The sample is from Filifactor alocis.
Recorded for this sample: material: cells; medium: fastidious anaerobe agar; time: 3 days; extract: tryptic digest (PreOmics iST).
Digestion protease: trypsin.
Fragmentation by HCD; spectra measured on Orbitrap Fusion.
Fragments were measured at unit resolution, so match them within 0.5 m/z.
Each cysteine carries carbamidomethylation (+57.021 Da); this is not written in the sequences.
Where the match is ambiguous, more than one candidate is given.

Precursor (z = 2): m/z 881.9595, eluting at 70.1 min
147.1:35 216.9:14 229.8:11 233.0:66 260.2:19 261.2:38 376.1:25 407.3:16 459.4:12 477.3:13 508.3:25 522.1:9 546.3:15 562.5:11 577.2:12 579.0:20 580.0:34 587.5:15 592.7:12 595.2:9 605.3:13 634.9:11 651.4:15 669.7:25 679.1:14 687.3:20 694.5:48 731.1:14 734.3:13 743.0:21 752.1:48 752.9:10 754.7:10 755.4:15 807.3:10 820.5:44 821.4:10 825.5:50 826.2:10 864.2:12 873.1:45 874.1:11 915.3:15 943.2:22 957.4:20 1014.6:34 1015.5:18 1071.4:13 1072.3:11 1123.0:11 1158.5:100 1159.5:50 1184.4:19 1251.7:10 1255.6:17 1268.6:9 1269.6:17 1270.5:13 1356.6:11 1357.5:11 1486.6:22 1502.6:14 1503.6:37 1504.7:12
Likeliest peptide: IFDTQGSGHGALATFLK
ID confidence: 0.99
PTMs: none
Molecular formula: C80H123N21O24
Monoisotopic mass: 1761.9050 Da
Mass error: -0.3 ppm
Intensity explained: 74%
Source protein: Dinitrogenase iron-molybdenum cofactor (HMPREF0389_00574, D6GSL6)
Protein positions: 158-174
Annotated peaks:
m/z 147.1: y_1
m/z 260.2: y_2
m/z 407.3: y_3
m/z 508.3: y_4
m/z 820.5: y_8
m/z 957.4: y_9
m/z 1014.6: y_10
m/z 1158.5: y_12
m/z 580.0: y_12^2
m/z 694.5: y_14^2
m/z 1502.6: y_15
m/z 752.1: y_15^2
m/z 825.5: y_16^2
m/z 261.2: b_2
m/z 376.1: b_3
m/z 477.3: b_4
m/z 605.3: b_5
m/z 943.2: b_9
m/z 1071.4: b_11
m/z 1184.4: b_12
m/z 592.7: b_12^2
m/z 1255.6: b_13
m/z 1356.6: b_14
m/z 1503.6: b_15
m/z 1268.6: y_13-H2O
m/z 1269.6: y_13-NH3
m/z 731.1: b_7-H2O
m/z 1486.6: b_15-NH3
m/z 233.0: a_2
m/z 577.2: a_5
m/z 873.1: precursor-H2O^2
m/z 821.4: y_8 13C
m/z 1015.5: y_10 13C
m/z 1159.5: y_12 13C
m/z 1270.5: y_13-NH3 13C
m/z 1357.5: b_14 13C
m/z 1504.7: b_15 13C